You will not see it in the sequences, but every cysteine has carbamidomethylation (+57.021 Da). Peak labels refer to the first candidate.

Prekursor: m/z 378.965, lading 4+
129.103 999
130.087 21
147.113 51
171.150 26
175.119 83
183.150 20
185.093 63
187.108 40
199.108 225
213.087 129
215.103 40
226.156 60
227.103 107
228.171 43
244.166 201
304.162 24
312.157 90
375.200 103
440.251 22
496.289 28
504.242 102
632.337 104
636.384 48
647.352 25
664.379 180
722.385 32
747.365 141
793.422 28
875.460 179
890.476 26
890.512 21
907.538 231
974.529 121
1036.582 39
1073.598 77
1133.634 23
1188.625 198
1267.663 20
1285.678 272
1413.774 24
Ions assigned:
175.119 → y_1 +R
304.162 → y_2 +E
375.200 → y_3 +A
504.242 → y_4 +E
632.337 → y_5 +K
747.365 → y_6 +D
875.460 → y_7 +K
974.529 → y_8 +V
1073.598 → y_9 +V
1188.625 → y_10 +D
1285.678 → y_11 +P
1413.774 → y_12 +K
228.171 → b_2 +VK
440.251 → b_4 +PD
1267.663 → y_11-H2O
312.157 → PDV internal
Interpretation: VKPDVVKDKEAER (confidence 0.99)
Modifications: none
Calculated monoisotopic mass: 1511.8308 Da
Intensity explained: 38%
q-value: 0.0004
Protein match: RRP15-like protein (Rrp15, Q9CYX7)
Taxon: Mus musculus
Observed mass: 1511.831 Da
Order not fixed by the main ion series: none

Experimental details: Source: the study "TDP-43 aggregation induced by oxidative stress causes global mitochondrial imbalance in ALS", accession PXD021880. Species of origin: Mus musculus. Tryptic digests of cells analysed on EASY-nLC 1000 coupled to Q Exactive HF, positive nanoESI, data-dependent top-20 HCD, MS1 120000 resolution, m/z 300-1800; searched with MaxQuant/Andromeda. Proteins were cut into peptides with trypsin. The spectra were recorded on Q Exactive HF. The software merged each recognised isotope cluster into one peak at charge 1.